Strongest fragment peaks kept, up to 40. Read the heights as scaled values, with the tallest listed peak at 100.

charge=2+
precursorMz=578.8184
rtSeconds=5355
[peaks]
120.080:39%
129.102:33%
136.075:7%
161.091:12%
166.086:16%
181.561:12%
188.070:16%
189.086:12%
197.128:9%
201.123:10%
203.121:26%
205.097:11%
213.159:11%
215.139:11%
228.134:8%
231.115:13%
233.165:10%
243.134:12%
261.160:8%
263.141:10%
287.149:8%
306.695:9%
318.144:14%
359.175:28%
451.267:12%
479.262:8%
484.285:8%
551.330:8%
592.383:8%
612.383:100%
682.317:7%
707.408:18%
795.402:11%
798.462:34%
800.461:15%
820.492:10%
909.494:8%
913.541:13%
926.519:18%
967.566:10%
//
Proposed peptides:
* MVQWPGGRIL (prob. 90%)
Elemental formula: C53H85N15O12S
Calculated monoisotopic mass: 1155.6223 Da
Explained intensity: 37%
Backbone bonds with an ion: 3 of 9
Species: Homo sapiens
Precursor neutral mass: 1155.622 Da
Fragment matches:
y6+: 612.383
y6++: 306.695
y7+: 798.462
y8+: 926.519
b2+: 231.115
b3+: 359.175
y8-NH3+: 909.494
a2+: 203.121

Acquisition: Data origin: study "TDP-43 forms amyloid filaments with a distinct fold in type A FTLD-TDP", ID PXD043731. Sample: Homo sapiens. The digestion used chymotrypsin. These are HCD spectra acquired on Orbitrap Eclipse.